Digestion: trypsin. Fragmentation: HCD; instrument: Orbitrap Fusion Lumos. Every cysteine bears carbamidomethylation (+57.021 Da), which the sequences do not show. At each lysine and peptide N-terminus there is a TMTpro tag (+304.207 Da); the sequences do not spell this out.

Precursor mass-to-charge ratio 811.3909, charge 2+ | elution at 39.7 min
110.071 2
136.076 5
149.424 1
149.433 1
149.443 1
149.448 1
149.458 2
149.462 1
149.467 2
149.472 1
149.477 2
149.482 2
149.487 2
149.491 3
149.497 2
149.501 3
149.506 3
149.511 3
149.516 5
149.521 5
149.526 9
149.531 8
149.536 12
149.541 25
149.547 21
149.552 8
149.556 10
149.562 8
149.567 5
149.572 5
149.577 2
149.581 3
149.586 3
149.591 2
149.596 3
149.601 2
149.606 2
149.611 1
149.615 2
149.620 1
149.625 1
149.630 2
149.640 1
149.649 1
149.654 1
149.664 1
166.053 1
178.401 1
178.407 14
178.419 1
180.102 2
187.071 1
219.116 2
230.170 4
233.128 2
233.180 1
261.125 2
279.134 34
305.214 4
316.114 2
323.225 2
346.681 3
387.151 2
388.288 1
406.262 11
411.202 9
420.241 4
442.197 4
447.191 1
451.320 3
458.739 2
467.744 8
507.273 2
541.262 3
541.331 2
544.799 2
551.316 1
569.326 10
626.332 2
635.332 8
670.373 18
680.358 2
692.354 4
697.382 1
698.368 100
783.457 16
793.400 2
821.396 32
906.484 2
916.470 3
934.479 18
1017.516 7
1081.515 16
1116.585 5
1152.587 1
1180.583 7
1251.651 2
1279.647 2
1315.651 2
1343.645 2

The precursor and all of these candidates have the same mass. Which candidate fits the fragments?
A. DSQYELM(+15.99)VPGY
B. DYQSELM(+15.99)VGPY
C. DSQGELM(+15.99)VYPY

DSQGELM(+15.99)VYPY (C). Count of matched b and y ions: 3 for A, 3 for B and 12 for C.

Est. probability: 0.99
Marked peaks: {"imm Y": 136.08, "y2-H2O": 261.13, "y2": 279.13, "intact tag": 305.21, "b1": 420.24, "y3": 442.20, "internal-GELM(+15.99)": 447.19, "b2": 507.27, "y4": 541.26, "b3": 635.33, "b4": 692.35, "a5": 793.40, "b5": 821.40, "a6": 906.48, "b6-H2O": 916.47, "b6": 934.48, "b7-CH4SO": 1017.52, "b7": 1081.52, "b8-CH4SO": 1116.59, "a8": 1152.59, "b8": 1180.58, "b9-CH4SO": 1279.65, "a9": 1315.65, "b9": 1343.65}